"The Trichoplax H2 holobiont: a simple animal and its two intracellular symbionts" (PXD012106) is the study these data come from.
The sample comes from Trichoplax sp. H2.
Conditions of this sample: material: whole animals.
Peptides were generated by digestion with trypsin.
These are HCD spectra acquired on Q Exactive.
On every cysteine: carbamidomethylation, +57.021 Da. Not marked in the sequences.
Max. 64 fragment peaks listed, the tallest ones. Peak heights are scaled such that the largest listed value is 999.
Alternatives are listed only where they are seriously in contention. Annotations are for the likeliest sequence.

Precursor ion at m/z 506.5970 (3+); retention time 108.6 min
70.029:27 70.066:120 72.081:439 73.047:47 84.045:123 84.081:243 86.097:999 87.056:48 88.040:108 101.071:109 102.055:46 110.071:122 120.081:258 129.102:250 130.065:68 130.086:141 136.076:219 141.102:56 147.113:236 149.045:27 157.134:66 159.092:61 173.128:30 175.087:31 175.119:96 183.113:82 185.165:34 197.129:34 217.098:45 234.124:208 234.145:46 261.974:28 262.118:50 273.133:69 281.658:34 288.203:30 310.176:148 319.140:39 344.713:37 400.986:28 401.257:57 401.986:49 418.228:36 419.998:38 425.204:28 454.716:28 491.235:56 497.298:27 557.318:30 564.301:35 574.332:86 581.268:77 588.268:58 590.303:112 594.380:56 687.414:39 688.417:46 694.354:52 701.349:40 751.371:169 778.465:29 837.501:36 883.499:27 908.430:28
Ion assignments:
- y1 +K, 147.113
- y2 +Y, 310.176
- y3 +D, 425.204
- y4 +Y, 588.268
- y5 +I, 701.349
- b2 +VP, 197.129
- b6, 590.303
- y1-H2O, 129.102
- y1-NH3, 130.086
- internal-PHNAA, 491.235
- imm. P, 70.066
- imm. V, 72.081
- imm. Q-NH3, 84.045
- imm. K-NH3, 84.081
- imm. L/I, 86.097
- imm. N, 87.056
- imm. D, 88.040
- imm. Q, 101.071
- imm. H, 110.071
- imm. Y, 136.076
Putative peptide: VPHNAAVQIYDYK, probability 99%
Modified residues: none; Chemical formula: C70H104N18O20; Theoretical neutral mass: 1516.7674 Da; Intensity explained: 59%; Cleavages seen: 7 of 12; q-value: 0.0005; Protein: Major vault protein (TRIADDRAFT_64160, B3S4E2); Residues: 467-479; Stretches of unproven order: V1-P2, H3-A6, V7-Q8
Probably mixed in: NFGLYNER/2 at m/z 506.75, with y1 175.119, b2 262.118, b3 319.140, y4 581.268, y5 694.354, y6 751.371